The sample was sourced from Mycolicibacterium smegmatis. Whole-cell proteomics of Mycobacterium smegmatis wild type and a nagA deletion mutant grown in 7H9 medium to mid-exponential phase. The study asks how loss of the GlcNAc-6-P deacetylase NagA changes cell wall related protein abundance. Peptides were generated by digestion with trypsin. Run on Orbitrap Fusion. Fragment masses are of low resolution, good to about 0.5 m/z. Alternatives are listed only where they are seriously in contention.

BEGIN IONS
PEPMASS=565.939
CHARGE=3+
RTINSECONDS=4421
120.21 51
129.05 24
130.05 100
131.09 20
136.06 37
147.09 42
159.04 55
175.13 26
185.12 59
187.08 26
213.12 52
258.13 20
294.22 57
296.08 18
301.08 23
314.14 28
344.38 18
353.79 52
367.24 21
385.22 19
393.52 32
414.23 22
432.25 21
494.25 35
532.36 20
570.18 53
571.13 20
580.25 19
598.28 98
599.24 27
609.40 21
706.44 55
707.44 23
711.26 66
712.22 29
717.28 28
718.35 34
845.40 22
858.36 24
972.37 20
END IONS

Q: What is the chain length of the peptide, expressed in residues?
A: The peptide has 14 residues.

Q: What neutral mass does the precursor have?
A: 1694.795 Da = 3 × (m/z − 1.00728).

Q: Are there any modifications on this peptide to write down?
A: No reportable modification.

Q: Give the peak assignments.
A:
y1 +K	147.09
y2 +F	294.22
y4 +TV	494.25
y6 +PD	706.44
y6^2+	353.79
b2 +EG	187.08
y1-18	129.05
b5-18	598.28
b7-18	858.36
a2	159.04
y5 or y10^2+	609.40
immonium F	120.21
immonium Y	136.06
b5-18 isotope	599.24
y6 isotope	707.44

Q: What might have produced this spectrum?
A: EGEYHLFNPDTVFK
Match confidence: very high, 99%